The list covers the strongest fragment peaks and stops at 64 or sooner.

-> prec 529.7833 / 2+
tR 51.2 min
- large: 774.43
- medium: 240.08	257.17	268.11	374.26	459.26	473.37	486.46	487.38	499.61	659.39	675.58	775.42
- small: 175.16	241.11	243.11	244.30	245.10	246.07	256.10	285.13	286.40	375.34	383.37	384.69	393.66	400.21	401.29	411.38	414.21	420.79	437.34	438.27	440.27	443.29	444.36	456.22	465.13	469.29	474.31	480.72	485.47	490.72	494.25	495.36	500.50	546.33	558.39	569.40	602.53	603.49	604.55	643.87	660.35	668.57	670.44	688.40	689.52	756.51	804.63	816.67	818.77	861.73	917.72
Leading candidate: K(carb)IDGEVGAAR - 0.65; alternatively (carb)-KIDGEVGAAR - 0.25
Positional isomers that this scan does not fully resolve.
Observed mass: 1057.552 Da
Peak annotations, assuming the first: y1 175.16; y4 374.26; y5 473.37; y7 659.39; y8 774.43; b3 400.21; b2-NH3 268.11; b3-NH3 383.37; b4-NH3 440.27; a2 257.17; y4 13C 375.34; y5 13C 474.31; y7 13C 660.35; y8 13C 775.42

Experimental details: The study covers Triticum aestivum and [Pennisetum] glaucum subsp. monodii. Sample conditions: extract: total protein, SDS-PAGE pre-fractionated, in-gel tryptic digest. Peptides were generated by digestion with trypsin. These are CID spectra acquired on LTQ Orbitrap Elite. Low-resolution MS/MS; allow 0.5 m/z on fragment masses.